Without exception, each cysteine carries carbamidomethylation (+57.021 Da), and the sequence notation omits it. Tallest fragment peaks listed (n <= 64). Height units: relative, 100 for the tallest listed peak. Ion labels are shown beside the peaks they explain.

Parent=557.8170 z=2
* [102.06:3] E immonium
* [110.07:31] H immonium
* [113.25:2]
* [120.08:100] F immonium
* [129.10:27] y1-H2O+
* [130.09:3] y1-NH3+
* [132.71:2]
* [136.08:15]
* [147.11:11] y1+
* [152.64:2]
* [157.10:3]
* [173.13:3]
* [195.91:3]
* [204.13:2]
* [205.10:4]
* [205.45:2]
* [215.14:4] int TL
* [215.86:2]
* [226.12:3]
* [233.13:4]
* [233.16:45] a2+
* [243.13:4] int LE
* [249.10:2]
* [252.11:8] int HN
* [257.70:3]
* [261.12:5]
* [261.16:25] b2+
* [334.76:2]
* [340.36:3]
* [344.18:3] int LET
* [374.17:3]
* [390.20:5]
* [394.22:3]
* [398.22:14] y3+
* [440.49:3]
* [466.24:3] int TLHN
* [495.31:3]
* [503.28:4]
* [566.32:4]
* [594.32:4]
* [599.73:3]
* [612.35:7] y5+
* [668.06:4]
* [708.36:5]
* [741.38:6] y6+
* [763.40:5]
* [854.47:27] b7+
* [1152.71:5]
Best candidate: FILETLHNK
Posterior probability: 0.99
Mods: none | Monoisotopic mass: 1113.6182 Da | Matched intensity: 74% | Order not fixed by the main ion series: F1-I2, T5-L6

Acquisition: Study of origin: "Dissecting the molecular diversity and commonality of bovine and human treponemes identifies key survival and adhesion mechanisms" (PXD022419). Cleavage enzyme: trypsin. Instrument | Q Exactive.